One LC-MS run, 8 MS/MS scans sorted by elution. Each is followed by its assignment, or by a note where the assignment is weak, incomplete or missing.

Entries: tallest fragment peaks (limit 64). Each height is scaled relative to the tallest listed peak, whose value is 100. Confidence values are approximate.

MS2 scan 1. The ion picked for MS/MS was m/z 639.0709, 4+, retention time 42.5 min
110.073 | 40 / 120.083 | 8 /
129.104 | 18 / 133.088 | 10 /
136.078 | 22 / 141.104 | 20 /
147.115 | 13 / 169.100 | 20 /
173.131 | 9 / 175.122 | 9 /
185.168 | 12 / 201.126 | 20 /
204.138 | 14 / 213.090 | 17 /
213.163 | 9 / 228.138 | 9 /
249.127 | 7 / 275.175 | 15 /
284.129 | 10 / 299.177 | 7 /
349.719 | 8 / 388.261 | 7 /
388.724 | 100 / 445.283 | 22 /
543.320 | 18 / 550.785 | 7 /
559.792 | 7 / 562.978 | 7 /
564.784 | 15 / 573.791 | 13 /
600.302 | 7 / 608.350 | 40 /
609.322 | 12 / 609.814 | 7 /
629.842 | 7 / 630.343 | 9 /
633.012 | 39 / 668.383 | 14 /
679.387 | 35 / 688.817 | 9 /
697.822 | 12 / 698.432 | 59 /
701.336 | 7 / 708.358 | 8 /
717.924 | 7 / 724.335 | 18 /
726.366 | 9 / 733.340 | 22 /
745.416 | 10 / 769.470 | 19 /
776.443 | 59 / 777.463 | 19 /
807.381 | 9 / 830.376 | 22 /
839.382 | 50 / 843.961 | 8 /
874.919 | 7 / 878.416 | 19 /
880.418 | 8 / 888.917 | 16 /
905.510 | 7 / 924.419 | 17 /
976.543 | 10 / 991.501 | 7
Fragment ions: 147.115 -> y1+ +K | 204.138 -> y2+ +G | 275.175 -> y3+ +A | 388.261 -> y4+ +L | 445.283 -> y5+ +G | 608.350 -> y6+ +Y | 679.387 -> y7+ +A | 776.443 -> y8+ +P | 388.724 -> y8++ | 726.366 -> b7+ | 697.822 -> b13++ | 733.340 -> b14++ +A | 839.382 -> b16++ +PD | 888.917 -> b17++ +V | 129.104 -> y1-H2O+ | 708.358 -> b7-H2O+ | 688.817 -> b13-H2O++ | 724.335 -> b14-H2O++ | 830.376 -> b16-H2O++ | 249.127 -> a2+ | 141.104 -> int AP-CO | 169.100 -> int AP | 213.090 -> int PD | 284.129 -> int APD | 299.177 -> int GLAG | 110.073 -> Imm-H | 120.083 -> Imm-F | 136.078 -> Imm-Y
Putative peptide: EFVGHGVGPTM(ox)HEAPDVPAYGLAGK via the M+1 peak
Assignment confidence: 85%
Other contenders: EFVGHGVGPTMH(ox)EAPDVPAYGLAGK via the M+1 peak [10%]
The doubt is over which residue is modified.
PTMs: oxidation on M11
Cleavages seen: 12 of 24
Neutral mass: 2552.254 Da (M+1 peak)

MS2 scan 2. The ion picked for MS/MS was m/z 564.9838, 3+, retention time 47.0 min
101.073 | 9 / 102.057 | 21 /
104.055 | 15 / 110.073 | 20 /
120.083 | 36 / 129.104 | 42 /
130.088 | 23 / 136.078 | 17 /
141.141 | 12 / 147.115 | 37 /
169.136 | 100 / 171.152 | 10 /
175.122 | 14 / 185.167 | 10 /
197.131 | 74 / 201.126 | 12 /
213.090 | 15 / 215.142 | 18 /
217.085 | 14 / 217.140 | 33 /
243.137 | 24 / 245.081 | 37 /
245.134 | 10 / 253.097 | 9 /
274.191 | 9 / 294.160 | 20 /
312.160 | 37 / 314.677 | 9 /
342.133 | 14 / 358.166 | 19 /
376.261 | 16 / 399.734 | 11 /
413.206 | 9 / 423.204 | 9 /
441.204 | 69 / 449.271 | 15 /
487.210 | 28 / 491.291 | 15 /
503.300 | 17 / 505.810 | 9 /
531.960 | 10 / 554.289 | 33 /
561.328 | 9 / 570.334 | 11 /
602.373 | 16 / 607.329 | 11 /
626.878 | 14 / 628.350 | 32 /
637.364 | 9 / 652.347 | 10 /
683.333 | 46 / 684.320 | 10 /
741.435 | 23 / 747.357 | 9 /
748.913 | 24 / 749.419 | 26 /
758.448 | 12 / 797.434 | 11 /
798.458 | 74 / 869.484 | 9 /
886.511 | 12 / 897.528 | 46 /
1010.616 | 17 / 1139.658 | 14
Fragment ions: 147.115 -> y1+ +K | 376.261 -> y3+ +TK | 491.291 -> y4+ +D | 628.350 -> y5+ +H | 314.677 -> y5++ | 741.435 -> y6+ +I | 798.458 -> y7+ +G | 399.734 -> y7++ | 897.528 -> y8+ +V | 449.271 -> y8++ | 1010.616 -> y9+ +I | 505.810 -> y9++ | 1139.658 -> y10+ +E | 570.334 -> y10++ | 626.878 -> y11++ +I | 748.913 -> y13++ +DE | 197.131 -> b2+ +(+26)-VA | 312.160 -> b3+ +D | 441.204 -> b4+ +E | 554.289 -> b5+ +I | 683.333 -> b6+ +E | 129.104 -> y1-H2O+ | 130.088 -> y1-NH3+ | 561.328 -> y10-H2O++ | 169.136 -> a2+ | 413.206 -> a4+ | 215.142 -> int EI-CO | 217.085 -> int DT | 243.137 -> int EI | 245.081 -> int DE | 253.097 -> int HD | 358.166 -> int DEI | 423.204 -> int GIHD | 487.210 -> int DEIE | 102.057 -> Imm-E | 110.073 -> Imm-H | 749.419 -> y13++ M+1
Putative peptide: (+26)-VADEIEIVGIHDTKK
Assignment confidence: 85%
Other contenders: none found
PTMs: an acetaldehyde adduct on the N-terminus
Precursor mass error: +11.9 ppm
Cleavages seen: 12 of 14
Source protein: Elongation factor Tu (tuf, A0A1D2KGU1)
Neutral mass: 1691.930 Da

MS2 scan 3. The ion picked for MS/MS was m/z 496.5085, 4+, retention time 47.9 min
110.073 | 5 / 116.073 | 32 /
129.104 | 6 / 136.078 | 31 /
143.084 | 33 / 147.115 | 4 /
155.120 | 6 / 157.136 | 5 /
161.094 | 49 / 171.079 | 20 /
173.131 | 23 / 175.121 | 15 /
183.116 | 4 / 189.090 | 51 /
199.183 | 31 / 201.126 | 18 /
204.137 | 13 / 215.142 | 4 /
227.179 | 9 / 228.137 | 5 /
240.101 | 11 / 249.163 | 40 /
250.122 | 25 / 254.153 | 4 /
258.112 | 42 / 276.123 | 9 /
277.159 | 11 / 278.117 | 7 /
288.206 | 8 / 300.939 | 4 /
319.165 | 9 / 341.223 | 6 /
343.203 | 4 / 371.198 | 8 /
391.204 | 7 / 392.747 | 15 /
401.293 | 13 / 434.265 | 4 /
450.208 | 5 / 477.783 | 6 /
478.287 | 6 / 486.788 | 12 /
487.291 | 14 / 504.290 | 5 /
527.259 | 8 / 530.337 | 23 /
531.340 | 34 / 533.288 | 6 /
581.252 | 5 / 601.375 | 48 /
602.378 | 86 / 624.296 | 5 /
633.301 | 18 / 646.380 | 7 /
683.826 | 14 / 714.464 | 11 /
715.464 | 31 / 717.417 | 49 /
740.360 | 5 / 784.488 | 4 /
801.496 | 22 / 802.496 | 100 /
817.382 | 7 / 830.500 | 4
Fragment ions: 147.115 -> y1+ +K | 204.137 -> y2+ +G | 319.165 -> y3+ +N(deam) | 450.208 -> y4+ +M | 581.252 -> y5+ +M | 817.382 -> y7+ +HV | 527.259 -> y9++ +HV | 633.301 -> y11++ +PD | 683.826 -> y12++ +T | 227.179 -> b2+ +LL | 341.223 -> b3+ +N | 504.290 -> b4+ +Y | 129.104 -> y1-H2O+ | 624.296 -> y11-H2O++ | 199.183 -> a2+ | 110.073 -> Imm-H | 136.078 -> Imm-Y
Putative peptide: LLNYITPDHVHVMMN(deam)GK
Assignment confidence: 98%
Other contenders: none found
PTMs: deamidation on N15
Precursor mass error: +14.9 ppm
Cleavages seen: 12 of 16
Source protein: Fe-S cluster assembly ATPase SufC (sufC, A0A291KH10)
Neutral mass: 1982.005 Da

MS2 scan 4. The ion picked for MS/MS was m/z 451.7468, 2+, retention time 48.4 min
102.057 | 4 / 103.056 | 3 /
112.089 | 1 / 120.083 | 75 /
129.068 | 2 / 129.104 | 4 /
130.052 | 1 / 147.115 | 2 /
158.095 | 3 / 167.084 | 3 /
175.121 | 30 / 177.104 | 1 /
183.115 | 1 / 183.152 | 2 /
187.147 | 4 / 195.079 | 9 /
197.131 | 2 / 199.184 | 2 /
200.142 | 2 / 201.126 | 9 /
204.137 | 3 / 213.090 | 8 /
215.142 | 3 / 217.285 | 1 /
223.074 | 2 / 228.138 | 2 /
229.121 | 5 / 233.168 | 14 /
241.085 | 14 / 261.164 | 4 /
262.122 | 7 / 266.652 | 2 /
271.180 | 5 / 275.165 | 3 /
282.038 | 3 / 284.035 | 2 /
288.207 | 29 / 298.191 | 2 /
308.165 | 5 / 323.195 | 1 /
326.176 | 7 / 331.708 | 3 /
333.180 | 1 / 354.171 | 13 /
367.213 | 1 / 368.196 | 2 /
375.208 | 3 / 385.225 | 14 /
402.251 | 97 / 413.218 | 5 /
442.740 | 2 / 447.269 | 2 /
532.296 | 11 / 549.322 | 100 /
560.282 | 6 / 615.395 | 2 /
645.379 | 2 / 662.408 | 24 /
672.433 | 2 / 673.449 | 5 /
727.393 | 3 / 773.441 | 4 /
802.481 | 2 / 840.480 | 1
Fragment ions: 175.121 -> y1+ +R | 288.207 -> y2+ +L | 402.251 -> y3+ +N | 549.322 -> y4+ +F | 275.165 -> y4++ | 662.408 -> y5+ +L | 331.708 -> y5++ | 773.441 -> y6+ +E(-h2o) | 241.085 -> b2+ +EE(-h2o) | 354.171 -> b3+ +L | 158.095 -> y1-NH3+ | 271.180 -> y2-NH3+ | 385.225 -> y3-NH3+ | 532.296 -> y4-NH3+ | 266.652 -> y4-NH3++ | 645.379 -> y5-NH3+ | 323.195 -> y5-NH3++ | 223.074 -> b2-H2O+ | 102.057 -> a1+ | 213.090 -> a2+ | 326.176 -> a3+ | 442.740 -> precursor-H2O++ | 200.142 -> int NL-CO | 228.138 -> int NL | 233.168 -> int LF-CO | 261.164 -> int LF | 262.122 -> int FN | 375.208 -> int LFN | 112.089 -> Imm-R-NH3 | 120.083 -> Imm-F
Putative peptide: EE(-h2o)LFNLR
Assignment confidence: 65%
Other contenders: E(-h2o)ELFNLR [25%]
The doubt is over which residue is modified.
Neutral mass: 901.479 Da

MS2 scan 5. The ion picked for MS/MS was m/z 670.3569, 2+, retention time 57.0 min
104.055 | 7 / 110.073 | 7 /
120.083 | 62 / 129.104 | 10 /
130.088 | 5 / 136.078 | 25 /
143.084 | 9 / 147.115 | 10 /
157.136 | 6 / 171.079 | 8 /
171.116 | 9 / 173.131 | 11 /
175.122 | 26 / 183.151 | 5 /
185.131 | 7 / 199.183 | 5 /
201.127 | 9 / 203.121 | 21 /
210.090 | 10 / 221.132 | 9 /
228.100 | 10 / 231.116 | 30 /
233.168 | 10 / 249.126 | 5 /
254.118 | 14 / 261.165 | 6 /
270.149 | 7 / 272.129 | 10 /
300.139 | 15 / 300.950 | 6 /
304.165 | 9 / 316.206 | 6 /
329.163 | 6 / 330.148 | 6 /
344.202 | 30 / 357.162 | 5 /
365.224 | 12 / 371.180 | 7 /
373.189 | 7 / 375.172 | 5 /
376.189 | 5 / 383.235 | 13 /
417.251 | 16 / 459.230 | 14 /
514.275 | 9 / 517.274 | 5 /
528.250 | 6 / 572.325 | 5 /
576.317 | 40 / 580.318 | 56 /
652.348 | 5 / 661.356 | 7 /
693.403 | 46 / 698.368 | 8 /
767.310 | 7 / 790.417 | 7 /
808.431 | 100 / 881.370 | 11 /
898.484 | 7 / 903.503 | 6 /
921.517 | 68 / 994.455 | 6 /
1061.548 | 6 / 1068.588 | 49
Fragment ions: 175.122 -> y1+ +R | 304.165 -> y2+ +E | 417.251 -> y3+ +I | 580.318 -> y4+ +Y | 693.403 -> y5+ +I | 808.431 -> y6+ +D | 921.517 -> y7+ +L | 1068.588 -> y8+ +F | 576.317 -> y9++ +T(-h2o) | 272.129 -> b3+ +TST(-h2o) | 790.417 -> y6-H2O+ | 903.503 -> y7-H2O+ | 171.079 -> b2-H2O+ | 254.118 -> b3-H2O+ | 514.275 -> b5-H2O+ | 661.356 -> precursor-H2O++ | 203.121 -> int T(-h2o)F-CO | 231.116 -> int T(-h2o)F | 233.168 -> int FL-CO | 261.165 -> int FL | 344.202 -> int T(-h2o)FL | 376.189 -> int FLD | 459.230 -> int T(-h2o)FLD | 120.083 -> Imm-F | 136.078 -> Imm-Y
Putative peptide: TST(-h2o)FLDIYIER
Assignment confidence: 40%
Other contenders: T(-h2o)STFLDIYIER [25%]; TS(-h2o)TFLDIYIER [20%]
The doubt is over which residue is modified.
Neutral mass: 1338.699 Da

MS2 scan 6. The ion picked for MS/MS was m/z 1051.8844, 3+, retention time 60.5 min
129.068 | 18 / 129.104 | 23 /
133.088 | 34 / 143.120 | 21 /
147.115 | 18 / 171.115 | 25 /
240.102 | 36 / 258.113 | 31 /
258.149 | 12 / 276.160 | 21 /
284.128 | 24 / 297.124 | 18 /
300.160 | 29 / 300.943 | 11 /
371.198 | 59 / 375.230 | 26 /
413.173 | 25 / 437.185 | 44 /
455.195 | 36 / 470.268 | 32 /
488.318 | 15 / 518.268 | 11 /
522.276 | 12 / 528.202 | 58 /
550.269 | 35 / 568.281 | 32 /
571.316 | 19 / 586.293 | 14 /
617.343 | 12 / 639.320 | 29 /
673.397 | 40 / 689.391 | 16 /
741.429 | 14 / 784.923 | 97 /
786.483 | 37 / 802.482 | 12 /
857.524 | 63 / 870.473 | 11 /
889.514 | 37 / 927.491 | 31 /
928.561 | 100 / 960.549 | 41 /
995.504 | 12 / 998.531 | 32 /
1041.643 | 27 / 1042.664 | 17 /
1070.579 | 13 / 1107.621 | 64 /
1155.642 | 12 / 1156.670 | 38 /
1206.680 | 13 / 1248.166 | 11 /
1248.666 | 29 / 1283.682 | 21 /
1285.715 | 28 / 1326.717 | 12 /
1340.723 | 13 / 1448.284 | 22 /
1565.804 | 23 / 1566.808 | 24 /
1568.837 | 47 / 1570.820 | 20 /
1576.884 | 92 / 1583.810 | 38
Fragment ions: 147.115 -> y1+ +K | 276.160 -> y2+ +E | 375.230 -> y3+ +V | 488.318 -> y4+ +L | 673.397 -> y6+ +NA | 786.483 -> y7+ +I | 857.524 -> y8+ +A | 928.561 -> y9+ +A | 1041.643 -> y10+ +I | 1156.670 -> y11+ +D | 1285.715 -> y12+ +E | 1568.837 -> y15+ +PGE | 784.923 -> y15++ | 1248.166 -> y24++ | 1283.682 -> y25++ +A | 258.113 -> b2+ +EQ | 586.293 -> b6+ | 1583.810 -> b16+ | 129.104 -> y1-H2O+ | 258.149 -> y2-H2O+ | 240.102 -> b2-H2O+ | 297.124 -> b3-H2O+ | 455.195 -> b5-H2O+ | 568.281 -> b6-H2O+ | 639.320 -> b7-H2O+ | 995.504 -> b11-H2O+ | 1565.804 -> b16-H2O+ | 1566.808 -> b16-NH3+ | 129.068 -> int AG | 143.120 -> int GI-CO | 171.115 -> int GI | 284.128 -> int PGE | 300.160 -> int EGI | 371.198 -> int IAGE | 413.173 -> int PGEE | 528.202 -> int PGEED | 1248.666 -> y24++ M+1
Putative peptide: EQGGTIAGEGIKVDLDPGEEDIAAINALVEK via the M+2 peak
Assignment confidence: 90%
Other contenders: none found
PTMs: none
Cleavages seen: 15 of 30
Source protein: Flavodoxin (ykuP, A0A1D2K8N1)
Neutral mass: 3152.631 Da (M+2 peak)

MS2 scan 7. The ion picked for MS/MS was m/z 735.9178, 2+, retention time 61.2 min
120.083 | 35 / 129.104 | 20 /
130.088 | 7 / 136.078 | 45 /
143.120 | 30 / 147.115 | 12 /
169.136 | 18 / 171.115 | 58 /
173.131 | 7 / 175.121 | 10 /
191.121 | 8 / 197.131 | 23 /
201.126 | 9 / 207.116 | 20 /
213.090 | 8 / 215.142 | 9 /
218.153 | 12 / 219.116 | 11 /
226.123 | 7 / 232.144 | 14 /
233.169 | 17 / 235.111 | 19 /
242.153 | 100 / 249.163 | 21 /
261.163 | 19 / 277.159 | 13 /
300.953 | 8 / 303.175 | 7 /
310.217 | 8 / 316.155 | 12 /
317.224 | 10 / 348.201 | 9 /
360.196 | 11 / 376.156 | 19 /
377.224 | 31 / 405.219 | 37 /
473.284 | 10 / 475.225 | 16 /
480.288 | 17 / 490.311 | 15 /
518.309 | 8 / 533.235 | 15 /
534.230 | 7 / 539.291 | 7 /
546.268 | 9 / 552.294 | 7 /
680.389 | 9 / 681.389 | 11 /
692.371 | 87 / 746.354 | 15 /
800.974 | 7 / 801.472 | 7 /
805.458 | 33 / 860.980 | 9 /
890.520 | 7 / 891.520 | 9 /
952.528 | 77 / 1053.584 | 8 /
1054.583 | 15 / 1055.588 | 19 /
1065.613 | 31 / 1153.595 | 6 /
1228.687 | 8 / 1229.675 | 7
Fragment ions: 147.115 -> y1+ +K | 218.153 -> y2+ +A | 317.224 -> y3+ +V | 480.288 -> y4+ +Y | 692.371 -> y6+ +PD | 805.458 -> y7+ +L | 952.528 -> y8+ +F | 1065.613 -> y9+ +I | 1228.687 -> y10+ +Y | 171.115 -> b2+ +GL | 242.153 -> b3+ +A | 405.219 -> b4+ +Y | 518.309 -> b5+ +I | 129.104 -> y1-H2O+ | 130.088 -> y1-NH3+ | 201.126 -> y2-NH3+ | 143.120 -> a2+ | 377.224 -> a4+ | 490.311 -> a5+ | 207.116 -> int AY-CO | 213.090 -> int PD | 233.169 -> int IF-CO | 235.111 -> int AY | 249.163 -> int YI-CO | 261.163 -> int IF | 277.159 -> int YI | 376.156 -> int PDY | 475.225 -> int PDYV | 120.083 -> Imm-F | 136.078 -> Imm-Y
Putative peptide: GLAYIFLPDYVAK via the M+1 peak
Assignment confidence: 99%
Other contenders: none found
PTMs: none
Cleavages seen: 10 of 12
Neutral mass: 1469.821 Da (M+1 peak)

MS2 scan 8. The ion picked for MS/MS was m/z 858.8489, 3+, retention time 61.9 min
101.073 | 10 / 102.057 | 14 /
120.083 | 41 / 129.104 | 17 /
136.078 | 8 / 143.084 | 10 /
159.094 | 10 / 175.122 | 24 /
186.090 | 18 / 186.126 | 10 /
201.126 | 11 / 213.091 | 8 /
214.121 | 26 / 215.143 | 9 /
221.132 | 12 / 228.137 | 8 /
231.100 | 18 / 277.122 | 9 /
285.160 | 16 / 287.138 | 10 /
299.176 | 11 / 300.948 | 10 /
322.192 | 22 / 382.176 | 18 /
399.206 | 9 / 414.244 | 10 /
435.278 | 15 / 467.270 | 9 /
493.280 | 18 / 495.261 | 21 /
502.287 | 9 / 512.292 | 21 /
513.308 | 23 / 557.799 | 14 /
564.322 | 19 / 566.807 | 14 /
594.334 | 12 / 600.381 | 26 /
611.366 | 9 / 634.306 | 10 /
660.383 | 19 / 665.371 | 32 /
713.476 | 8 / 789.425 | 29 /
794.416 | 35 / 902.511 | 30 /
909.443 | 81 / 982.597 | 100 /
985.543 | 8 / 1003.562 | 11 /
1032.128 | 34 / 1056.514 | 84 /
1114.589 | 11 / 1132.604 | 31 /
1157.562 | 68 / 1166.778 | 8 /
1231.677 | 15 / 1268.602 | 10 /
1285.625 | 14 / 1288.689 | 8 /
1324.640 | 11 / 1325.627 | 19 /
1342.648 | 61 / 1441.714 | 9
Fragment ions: 600.381 -> y6+ | 1166.778 -> y12+ | 982.597 -> y20++ | 1032.128 -> y21++ +V | 143.084 -> b2+ +AA | 214.121 -> b3+ +A | 285.160 -> b4+ +A | 399.206 -> b5+ +N | 512.292 -> b6+ +I | 611.366 -> b7+ +V | 129.104 -> y1-H2O+ | 382.176 -> b5-NH3+ | 495.261 -> b6-NH3+ | 594.334 -> b7-NH3+ | 186.126 -> a3+ | 299.176 -> int ANI
Putative peptide: AAAANIVPNTTGAAK(cam)AIGLVLPSLVGK
Assignment confidence: 35%
Other contenders: none found
Neutral mass: 2573.525 Da

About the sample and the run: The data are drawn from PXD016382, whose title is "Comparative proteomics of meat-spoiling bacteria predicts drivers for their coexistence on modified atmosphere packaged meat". Cleavage enzyme: trypsin. Note that the data were acquired on Q Exactive HF-X with HCD fragmentation.